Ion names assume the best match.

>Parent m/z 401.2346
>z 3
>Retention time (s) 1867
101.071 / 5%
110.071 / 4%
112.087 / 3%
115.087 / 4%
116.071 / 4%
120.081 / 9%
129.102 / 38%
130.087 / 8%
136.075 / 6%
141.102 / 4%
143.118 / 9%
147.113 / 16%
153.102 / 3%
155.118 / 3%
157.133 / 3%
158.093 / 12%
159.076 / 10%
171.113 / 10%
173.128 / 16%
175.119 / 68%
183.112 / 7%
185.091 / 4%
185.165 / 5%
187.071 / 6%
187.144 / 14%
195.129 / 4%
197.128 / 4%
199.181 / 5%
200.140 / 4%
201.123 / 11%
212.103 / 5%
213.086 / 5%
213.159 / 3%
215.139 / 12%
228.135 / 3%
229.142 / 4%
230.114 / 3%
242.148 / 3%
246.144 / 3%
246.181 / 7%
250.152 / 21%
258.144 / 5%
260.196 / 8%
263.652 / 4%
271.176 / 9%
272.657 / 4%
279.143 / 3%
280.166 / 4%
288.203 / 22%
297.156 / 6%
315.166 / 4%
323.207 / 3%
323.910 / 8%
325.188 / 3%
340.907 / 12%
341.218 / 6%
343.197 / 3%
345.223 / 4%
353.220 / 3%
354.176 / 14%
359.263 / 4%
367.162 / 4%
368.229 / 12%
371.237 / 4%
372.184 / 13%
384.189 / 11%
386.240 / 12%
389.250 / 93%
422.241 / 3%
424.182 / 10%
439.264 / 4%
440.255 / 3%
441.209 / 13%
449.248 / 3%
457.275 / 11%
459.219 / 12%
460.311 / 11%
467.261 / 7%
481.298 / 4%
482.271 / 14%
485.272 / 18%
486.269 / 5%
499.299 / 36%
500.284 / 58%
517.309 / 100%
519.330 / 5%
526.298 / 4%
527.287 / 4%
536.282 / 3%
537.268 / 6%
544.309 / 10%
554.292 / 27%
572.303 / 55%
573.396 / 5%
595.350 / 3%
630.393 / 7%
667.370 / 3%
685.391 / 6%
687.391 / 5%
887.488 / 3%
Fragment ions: y1+ +R at 175.119, y2+ +L at 288.203, y3+ +T at 389.250, y3++ at 195.129, y4+ +Q at 517.309, y5+ +I at 630.393, b2+ +DA at 187.071, b3+ +K at 315.166, b4+ +G at 372.184, b5+ +I at 485.272, b6+ +S at 572.303, b7+ +I at 685.391, b7++ at 343.197, y1-NH3+ at 158.093, y2-NH3+ at 271.176, y3-H2O+ at 371.237, y4-H2O+ at 499.299, y4-NH3+ at 500.284, y4-H2O++ at 250.152, b3-H2O+ at 297.156, b4-H2O+ at 354.176, b5-H2O+ at 467.261, b6-H2O+ at 554.292, b7-H2O+ at 667.370, a2+ at 159.076, a5+ at 457.275, a6+ at 544.309, internal-GI-CO at 143.118, internal-GI at 171.113, internal-IS-CO at 173.128, internal-IS-H2O at 183.112, internal-TL-CO at 187.144, internal-TL-H2O at 197.128, internal-AK at 200.140, internal-IS at 201.123, internal-QT-H2O at 212.103, internal-TL at 215.139, internal-QT at 230.114, internal-IQ at 242.148, internal-GIS at 258.144, internal-KGIS at 386.240, Q immonium at 101.071, R-NH3 immonium at 112.087
Assignment: DAKGISIQTLR
Conf.: high, 99%
Calculated monoisotopic mass: 1200.6826 Da; Error: -0.6 ppm; Intensity explained: 68%; Bonds covered: 9 of 10; Measured neutral mass: 1200.682 Da

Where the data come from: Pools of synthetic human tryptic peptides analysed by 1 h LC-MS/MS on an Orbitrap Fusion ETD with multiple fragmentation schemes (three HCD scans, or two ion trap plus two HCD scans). Sample details: run type: standard. For these spectra the fragmentation method was HCD. Material: synthetic peptides.